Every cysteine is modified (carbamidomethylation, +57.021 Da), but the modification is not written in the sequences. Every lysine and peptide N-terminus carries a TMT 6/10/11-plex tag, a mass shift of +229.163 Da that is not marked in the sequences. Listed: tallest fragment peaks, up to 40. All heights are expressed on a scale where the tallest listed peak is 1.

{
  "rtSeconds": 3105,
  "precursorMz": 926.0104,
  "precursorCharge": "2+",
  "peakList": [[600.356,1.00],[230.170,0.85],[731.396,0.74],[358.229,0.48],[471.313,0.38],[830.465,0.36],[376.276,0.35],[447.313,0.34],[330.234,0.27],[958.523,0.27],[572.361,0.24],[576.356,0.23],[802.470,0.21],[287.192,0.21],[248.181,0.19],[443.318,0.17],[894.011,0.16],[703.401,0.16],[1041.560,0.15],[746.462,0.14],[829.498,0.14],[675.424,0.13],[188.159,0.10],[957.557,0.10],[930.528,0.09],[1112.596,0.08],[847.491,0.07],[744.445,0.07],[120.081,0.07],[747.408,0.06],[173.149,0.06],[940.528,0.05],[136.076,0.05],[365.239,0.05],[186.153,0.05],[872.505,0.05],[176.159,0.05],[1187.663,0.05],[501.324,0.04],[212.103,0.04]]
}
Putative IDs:
1. GALEMVQM[Oxidation]AVEAK (secure, 99%)
Molecular formula: C74[13C]8H141N17[15N]2O24S2 | Calculated monoisotopic mass: 1850.0047 Da | Mass error: +0.8 ppm | Intensity explained: 88% | Backbone bonds with an ion: 12 of 12 | Protein's organism: Rattus norvegicus
Assignments: 230.170 cleaved tag; 287.192 b1; 330.234 a2; 358.229 b2; 376.276 y1; 443.318 a3; 447.313 y2; 471.313 b3; 572.361 a4; 576.356 y3; 600.356 b4; 675.424 y4; 703.401 a5; 731.396 b5; 746.462 y5; 802.470 a6; 829.498 y6-CH4SO; 830.465 b6; 894.011 prec-CH4SO++; 930.528 a7; 957.557 y7-CH4SO; 958.523 b7; 1041.560 b8-CH4SO; 1112.596 b9-CH4SO; 1187.663 y9-CH4SO

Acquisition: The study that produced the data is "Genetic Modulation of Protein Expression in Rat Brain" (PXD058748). Taxon: Rattus norvegicus. Experimental condition: material: whole brain. Digested with trypsin. Mass spectrometer Orbitrap Fusion, fragmentation HCD.